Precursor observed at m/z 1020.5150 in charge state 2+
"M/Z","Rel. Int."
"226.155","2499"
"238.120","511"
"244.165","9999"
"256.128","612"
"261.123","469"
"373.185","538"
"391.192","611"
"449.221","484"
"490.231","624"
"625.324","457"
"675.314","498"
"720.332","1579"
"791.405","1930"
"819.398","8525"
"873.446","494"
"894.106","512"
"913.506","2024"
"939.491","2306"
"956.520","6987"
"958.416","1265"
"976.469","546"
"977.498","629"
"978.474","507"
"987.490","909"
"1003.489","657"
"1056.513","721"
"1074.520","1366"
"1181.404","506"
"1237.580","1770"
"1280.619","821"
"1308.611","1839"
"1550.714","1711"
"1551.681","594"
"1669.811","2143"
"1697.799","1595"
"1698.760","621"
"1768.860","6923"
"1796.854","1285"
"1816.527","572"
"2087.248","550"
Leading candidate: YERDGVVPASYAAGNFVPK
Match confidence: 99%
Molecular formula: C93H138N24O28 | Mass error: +2.1 ppm | Matched intensity: 66% | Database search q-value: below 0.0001 | Source protein: Uncharacterized protein (LMXM_19_0520, E9AS04) | Protein positions: 488-506 | Stretches of unproven order: Y1-R3, D4-V6, P8-A9, A13-N15, P18-K19
What each peak is: y2-H2O (226.155) | int. PAS-H2O (238.120) | y2 (244.165) | int. PAS (256.128) | b3 (449.221) | int. PASYA (490.231) | b6 (720.332) | a7 (791.405) | b7 (819.398) | b9 (987.490) | b10-H2O (1056.513) | b10 (1074.520) | b11 (1237.580) | a12 (1280.619) | b12 (1308.611) | b15 (1550.714) | b16 (1697.799) | a17 (1768.860) | b17 (1796.854)

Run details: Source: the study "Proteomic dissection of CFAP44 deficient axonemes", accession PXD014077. The sample was obtained from Leishmania mexicana MHOM/GT/2001/U1103. Recorded for this sample: strain: MHOM/GT/2001/U1103 Cas9 T7; material: flagellar skeletons (axonemes) of promastigotes; genotype: parental (Cas9 T7); extract: detergent- and salt-insoluble flagellar skeleton fraction. The peptides result from digestion with trypsin. Instrument and fragmentation method: Q Exactive, HCD.